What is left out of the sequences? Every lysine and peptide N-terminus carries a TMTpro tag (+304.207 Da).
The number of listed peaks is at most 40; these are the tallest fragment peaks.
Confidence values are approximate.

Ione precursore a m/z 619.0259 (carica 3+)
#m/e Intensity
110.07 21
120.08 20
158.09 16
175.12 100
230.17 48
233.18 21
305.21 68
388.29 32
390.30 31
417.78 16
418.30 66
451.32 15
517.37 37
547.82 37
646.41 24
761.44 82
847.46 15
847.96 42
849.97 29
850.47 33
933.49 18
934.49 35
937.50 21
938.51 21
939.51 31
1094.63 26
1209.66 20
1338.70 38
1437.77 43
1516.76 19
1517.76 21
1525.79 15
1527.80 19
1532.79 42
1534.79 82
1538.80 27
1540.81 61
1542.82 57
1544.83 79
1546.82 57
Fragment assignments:
158.09 y1-NH3
175.12 y1
305.21 cleaved tag
390.30 a1
417.78 y4 2+
418.30 b1
517.37 b2
547.82 y6 2+
646.41 b3
761.44 b4
1094.63 y6
1209.66 y7
1338.70 y8
1437.77 y9
Assignment: LVEDMENKIR [0.99]
Mods: only the fixed ones | Calculated mass: 1854.0530 Da | Intensity explained: 41% | Cleavages seen: 6 of 9 | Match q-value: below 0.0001 | Source protein: F-actin-capping protein subunit beta (CAPZB, P47756) | Organism: Homo sapiens | Order not shown by the fragments: M5-E6, N7-I9

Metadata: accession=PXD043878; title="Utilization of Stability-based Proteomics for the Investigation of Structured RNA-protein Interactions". Species of origin: Homo sapiens. Sample conditions: strain: LNCaP; material: nuclear lysate. Proteolysis: trypsin. Acquisition: HCD on Orbitrap Exploris 480.